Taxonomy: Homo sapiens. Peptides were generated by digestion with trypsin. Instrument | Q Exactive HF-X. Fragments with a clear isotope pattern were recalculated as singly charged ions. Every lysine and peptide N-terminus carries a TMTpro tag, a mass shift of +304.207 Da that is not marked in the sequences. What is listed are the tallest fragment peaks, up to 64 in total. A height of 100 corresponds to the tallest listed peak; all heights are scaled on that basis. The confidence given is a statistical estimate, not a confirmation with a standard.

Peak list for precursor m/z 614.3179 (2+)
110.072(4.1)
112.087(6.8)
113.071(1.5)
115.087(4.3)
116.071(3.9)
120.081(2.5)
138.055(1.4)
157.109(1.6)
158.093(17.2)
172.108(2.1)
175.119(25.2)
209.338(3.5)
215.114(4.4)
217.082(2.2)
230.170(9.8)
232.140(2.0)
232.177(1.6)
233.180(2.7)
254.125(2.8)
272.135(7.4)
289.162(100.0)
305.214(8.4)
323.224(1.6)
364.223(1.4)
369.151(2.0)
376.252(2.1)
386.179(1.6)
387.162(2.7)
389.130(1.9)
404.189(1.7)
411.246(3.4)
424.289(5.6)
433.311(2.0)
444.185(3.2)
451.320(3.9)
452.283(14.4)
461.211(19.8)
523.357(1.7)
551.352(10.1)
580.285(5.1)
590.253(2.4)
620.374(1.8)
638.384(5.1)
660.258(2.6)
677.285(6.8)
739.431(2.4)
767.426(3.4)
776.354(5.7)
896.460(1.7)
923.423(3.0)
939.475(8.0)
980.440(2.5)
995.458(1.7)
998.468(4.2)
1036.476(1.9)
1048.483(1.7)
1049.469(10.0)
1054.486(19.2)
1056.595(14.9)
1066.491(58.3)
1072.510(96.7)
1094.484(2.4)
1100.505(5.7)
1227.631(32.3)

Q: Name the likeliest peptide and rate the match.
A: {"FVSEGDGGR": "99%"}

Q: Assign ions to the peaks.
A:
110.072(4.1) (n/a)
112.087(6.8) (imm R-NH3)
113.071(1.5) (n/a)
115.087(4.3) (n/a)
116.071(3.9) (n/a)
120.081(2.5) (imm F)
138.055(1.4) (n/a)
157.109(1.6) (y1-H2O)
158.093(17.2) (y1-NH3)
172.108(2.1) (n/a)
175.119(25.2) (y1)
209.338(3.5) (n/a)
215.114(4.4) (y2-NH3)
217.082(2.2) (internal-SE)
230.170(9.8) (n/a)
232.140(2.0) (y2)
232.177(1.6) (n/a)
233.180(2.7) (n/a)
254.125(2.8) (n/a)
272.135(7.4) (y3-NH3)
289.162(100.0) (y3)
305.214(8.4) (whole tag)
323.224(1.6) (n/a)
364.223(1.4) (n/a)
369.151(2.0) (n/a)
376.252(2.1) (n/a)
386.179(1.6) (y4-H2O)
387.162(2.7) (y4-NH3)
389.130(1.9) (internal-SEGD)
404.189(1.7) (y4)
411.246(3.4) (n/a)
424.289(5.6) (a1)
433.311(2.0) (n/a)
444.185(3.2) (y5-NH3)
451.320(3.9) (n/a)
452.283(14.4) (b1)
461.211(19.8) (y5)
523.357(1.7) (a2)
551.352(10.1) (b2)
580.285(5.1) (n/a)
590.253(2.4) (y6)
620.374(1.8) (b3-H2O)
638.384(5.1) (b3)
660.258(2.6) (y7-NH3)
677.285(6.8) (y7)
739.431(2.4) (a4)
767.426(3.4) (b4)
776.354(5.7) (y8)
896.460(1.7) (n/a)
923.423(3.0) (n/a)
939.475(8.0) (b6)
980.440(2.5) (n/a)
995.458(1.7) (n/a)
998.468(4.2) (n/a)
1036.476(1.9) (n/a)
1048.483(1.7) (n/a)
1049.469(10.0) (n/a)
1054.486(19.2) (n/a)
1056.595(14.9) (n/a)
1066.491(58.3) (n/a)
1072.510(96.7) (n/a)
1094.484(2.4) (n/a)
1100.505(5.7) (n/a)
1227.631(32.3) (precursor)

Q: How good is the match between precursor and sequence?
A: The calculated m/z comes out at 614.3181, for an error of -0.3 ppm.

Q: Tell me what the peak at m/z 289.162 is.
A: The peak at m/z 289.162 comes from y3, that is, the last 3 residues (GGR), charge 1+.

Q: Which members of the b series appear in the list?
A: b1, b2, b3, b4 and b6.